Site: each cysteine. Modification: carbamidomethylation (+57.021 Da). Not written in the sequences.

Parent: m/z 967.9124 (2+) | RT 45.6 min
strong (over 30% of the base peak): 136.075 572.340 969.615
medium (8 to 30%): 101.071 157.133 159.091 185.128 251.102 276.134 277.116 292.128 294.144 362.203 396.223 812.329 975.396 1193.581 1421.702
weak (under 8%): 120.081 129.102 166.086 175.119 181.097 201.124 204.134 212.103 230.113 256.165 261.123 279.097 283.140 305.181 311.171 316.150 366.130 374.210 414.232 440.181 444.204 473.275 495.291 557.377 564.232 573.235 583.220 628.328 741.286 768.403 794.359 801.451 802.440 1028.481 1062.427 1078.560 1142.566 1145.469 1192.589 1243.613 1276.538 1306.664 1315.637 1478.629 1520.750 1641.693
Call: WGDSHSAAYSTLSDYQF
Reliability: 99%
Mods: none | Bond coverage: 9 of 16 | Observed mass: 1933.810 Da | Peptide ends: one end was not made by the enzyme | Order not shown by the fragments: W1-H5, S6-A7, T11-L12, S13-D14
What each peak is:
mz,ion
166.086,y1+
294.144,y2+
583.220,b5+
741.286,b7+
812.329,b8+
975.396,b9+
1062.427,b10+
1276.538,b12+
1478.629,b14+
1641.693,b15+
276.134,y2-H2O+
277.116,y2-NH3+
440.181,y3-NH3+
1145.469,b11-H2O+
573.235,b11-H2O++
212.103,int(SAA-H2O)
230.113,int(SAA)
316.150,int(LSD)
366.130,int(SDY)
101.071,imm(Q)
120.081,imm(F)
136.075,imm(Y)
159.091,imm(W)

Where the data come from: The sample comes from Arabidopsis thaliana. Anthers at flower stages 12-15 were collected; proteins were immunoprecipitated via the FLAG or GFP tag and analysed by LC-MS/MS on an LTQ instrument. Experimental condition: material: anthers; time: flower stage 12-15; genotype: wild type; extract: anti-FLAG immunoprecipitation. The digesting enzyme was trypsin. Data were collected with HCD fragmentation on LTQ.